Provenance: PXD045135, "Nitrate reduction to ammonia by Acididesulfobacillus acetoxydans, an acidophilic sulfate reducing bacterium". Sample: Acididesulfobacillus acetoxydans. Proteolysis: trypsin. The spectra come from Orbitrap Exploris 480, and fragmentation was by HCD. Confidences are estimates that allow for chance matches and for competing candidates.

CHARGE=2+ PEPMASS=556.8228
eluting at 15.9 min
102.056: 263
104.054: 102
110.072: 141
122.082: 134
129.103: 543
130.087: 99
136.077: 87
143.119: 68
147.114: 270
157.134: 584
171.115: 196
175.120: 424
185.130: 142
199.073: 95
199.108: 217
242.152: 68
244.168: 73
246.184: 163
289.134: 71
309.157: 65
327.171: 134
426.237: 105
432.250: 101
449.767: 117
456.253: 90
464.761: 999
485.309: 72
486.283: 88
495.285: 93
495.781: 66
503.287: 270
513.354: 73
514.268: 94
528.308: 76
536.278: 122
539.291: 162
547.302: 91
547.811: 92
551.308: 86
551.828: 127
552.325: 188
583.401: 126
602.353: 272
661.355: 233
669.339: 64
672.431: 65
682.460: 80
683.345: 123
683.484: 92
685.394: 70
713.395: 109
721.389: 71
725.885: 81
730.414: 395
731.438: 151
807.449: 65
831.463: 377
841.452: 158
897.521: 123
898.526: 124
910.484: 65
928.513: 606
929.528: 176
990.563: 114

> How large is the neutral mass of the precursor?
Neutral mass: 1111.631 Da; formula: (m/z − 1.00728) × 2.

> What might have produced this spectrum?
ALPTQVAGEVK (0.99)

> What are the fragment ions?
y1 at 147.114; y2 at 246.184; y4 at 432.250; y5 at 503.287; y6 at 602.353; y7 at 730.414; y8 at 831.463; y9 at 928.513; y9(2+) at 464.761; b2 at 185.130; y1-H2O at 129.103; y1-NH3 at 130.087; y7-NH3 at 713.395; y9-NH3(2+) at 456.253; b8-NH3 at 721.389; a2 at 157.134; parent-H2O(2+) at 547.811; VA-CO internal at 143.119; VA internal at 171.115; PT internal at 199.108; PTQ-H2O internal at 309.157; PTQ internal at 327.171; PTQV internal at 426.237; imm E at 102.056

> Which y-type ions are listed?
y1, y2, y4, y5, y6, y7, y8 and y9.

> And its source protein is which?
3-oxoacyl-[acyl-carrier-protein] synthase 2 (DEACI_0867, A0A8S0WQM3), residues 44 to 54.

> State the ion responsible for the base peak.
m/z 464.761 = y9(2+); the last 9 residues (PTQVAGEVK), charge 2+.

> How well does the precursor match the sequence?
By calculation the m/z is 556.8191, which means an error of +6.6 ppm.